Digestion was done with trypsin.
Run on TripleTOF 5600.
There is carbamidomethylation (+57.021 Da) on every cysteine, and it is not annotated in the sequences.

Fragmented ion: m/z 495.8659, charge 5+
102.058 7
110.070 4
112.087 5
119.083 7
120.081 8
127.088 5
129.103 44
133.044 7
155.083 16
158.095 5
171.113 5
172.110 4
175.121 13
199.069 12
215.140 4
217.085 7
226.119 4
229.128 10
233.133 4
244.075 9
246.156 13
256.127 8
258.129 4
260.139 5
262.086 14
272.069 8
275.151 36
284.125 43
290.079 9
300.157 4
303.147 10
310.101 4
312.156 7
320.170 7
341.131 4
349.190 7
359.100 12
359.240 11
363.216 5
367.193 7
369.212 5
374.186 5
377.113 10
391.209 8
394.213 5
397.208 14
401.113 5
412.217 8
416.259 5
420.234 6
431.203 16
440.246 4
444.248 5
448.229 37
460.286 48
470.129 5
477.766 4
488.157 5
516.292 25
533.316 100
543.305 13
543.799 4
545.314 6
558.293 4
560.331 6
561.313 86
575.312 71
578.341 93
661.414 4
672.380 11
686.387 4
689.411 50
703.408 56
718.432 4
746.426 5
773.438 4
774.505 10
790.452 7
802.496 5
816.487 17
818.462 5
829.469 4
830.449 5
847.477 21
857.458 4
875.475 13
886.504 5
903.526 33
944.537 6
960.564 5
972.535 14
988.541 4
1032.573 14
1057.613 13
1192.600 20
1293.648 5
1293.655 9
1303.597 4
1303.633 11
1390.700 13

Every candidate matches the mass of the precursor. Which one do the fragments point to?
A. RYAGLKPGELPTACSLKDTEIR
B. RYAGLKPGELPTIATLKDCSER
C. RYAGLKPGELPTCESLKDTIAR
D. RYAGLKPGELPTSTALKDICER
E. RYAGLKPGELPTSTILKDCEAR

Selected: C, RYAGLKPGELPTCESLKDTIAR.

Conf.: 99%
Peak identities:
175.121	y1
246.156	y2
359.240	y3
460.286	y4
575.312	y5
703.408	y6
816.487	y7
903.526	y8
1032.573	y9
1192.600	y10
1293.648	y11
1390.700	y12
320.170	b2
391.209	b3
448.229	b4
561.313	b5
689.411	b6
972.535	b9
543.305	b10 2+
158.095	y1-NH3
229.128	y2-NH3
558.293	y5-NH3
686.387	y6-NH3
886.504	y8-NH3
303.147	b2-NH3
374.186	b3-NH3
431.203	b4-NH3
672.380	b6-NH3
477.766	b9-H2O 2+
363.216	a3
420.234	a4
533.316	a5
661.414	a6
944.537	a9
127.088	internal-PG-CO
155.083	internal-PG
171.113	internal-GL
215.140	internal-TI
244.075	internal-TC-H2O
262.086	internal-TC
272.069	internal-CE-H2O
284.125	internal-PGE
290.079	internal-CE
300.157	internal-GEL
359.100	internal-CES-H2O
377.113	internal-CES
397.208	internal-PGEL
412.217	internal-KPGE
444.248	internal-SLKD
112.087	immonium R-NH3
133.044	immonium C(cam)